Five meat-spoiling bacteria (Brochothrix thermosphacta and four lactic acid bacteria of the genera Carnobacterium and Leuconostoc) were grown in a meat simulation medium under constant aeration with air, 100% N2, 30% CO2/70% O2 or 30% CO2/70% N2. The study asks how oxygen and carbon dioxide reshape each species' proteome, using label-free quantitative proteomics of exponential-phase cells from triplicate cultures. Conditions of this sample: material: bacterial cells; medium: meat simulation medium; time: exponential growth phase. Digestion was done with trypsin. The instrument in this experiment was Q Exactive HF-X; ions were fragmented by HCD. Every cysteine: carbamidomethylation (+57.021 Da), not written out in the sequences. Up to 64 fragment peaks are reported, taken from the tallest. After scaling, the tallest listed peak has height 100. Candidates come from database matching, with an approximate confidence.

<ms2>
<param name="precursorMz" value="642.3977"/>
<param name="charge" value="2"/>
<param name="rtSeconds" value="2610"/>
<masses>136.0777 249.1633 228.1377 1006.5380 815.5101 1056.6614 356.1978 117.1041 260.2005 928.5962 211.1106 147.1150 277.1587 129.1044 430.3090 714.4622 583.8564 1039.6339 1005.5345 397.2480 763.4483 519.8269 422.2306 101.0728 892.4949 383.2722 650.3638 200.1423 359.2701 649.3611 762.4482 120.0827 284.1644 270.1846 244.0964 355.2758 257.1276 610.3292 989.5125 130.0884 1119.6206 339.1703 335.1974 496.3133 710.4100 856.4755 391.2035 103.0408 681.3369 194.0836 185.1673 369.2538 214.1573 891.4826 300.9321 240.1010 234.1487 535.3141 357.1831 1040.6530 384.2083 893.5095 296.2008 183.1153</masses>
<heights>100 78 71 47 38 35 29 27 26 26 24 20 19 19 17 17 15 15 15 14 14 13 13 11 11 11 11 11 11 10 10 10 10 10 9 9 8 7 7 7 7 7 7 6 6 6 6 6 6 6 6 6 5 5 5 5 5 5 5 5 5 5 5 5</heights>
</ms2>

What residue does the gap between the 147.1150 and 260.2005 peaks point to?
A residue mass of 113.0841, that of leucine or isoleucine (L/I), matches the observed gap of 113.0855.

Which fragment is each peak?
y1+ 147.1150, y2+ 260.2005, y3+ 359.2701, y4+ 430.3090, y7+ 714.4622, y8+ 815.5101, y9+ 928.5962, y10+ 1056.6614, b2+ 228.1377, b3+ 356.1978, y1-H2O+ 129.1044, y1-NH3+ 130.0884, y10-NH3+ 1039.6339, y10-H2O++ 519.8269, y11-H2O++ 583.8564, b2-NH3+ 211.1106, b3-NH3+ 339.1703, a2+ 200.1423, int. VAV 270.1846, int. VAVI 383.2722, Imm-Q 101.0728

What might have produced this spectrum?
* VQQLTANVAVIK - 0.99
Probably co-isolated: YLNELNLSTSK/2 at m/z 641.35, with y2+ 234.1487, b2+ 277.1587, y3+ 335.1974, b3+ 391.2035, y4+ 422.2306, y5+ 535.3141, y6+ 649.3611, y7+ 762.4482, y9+ 1005.5345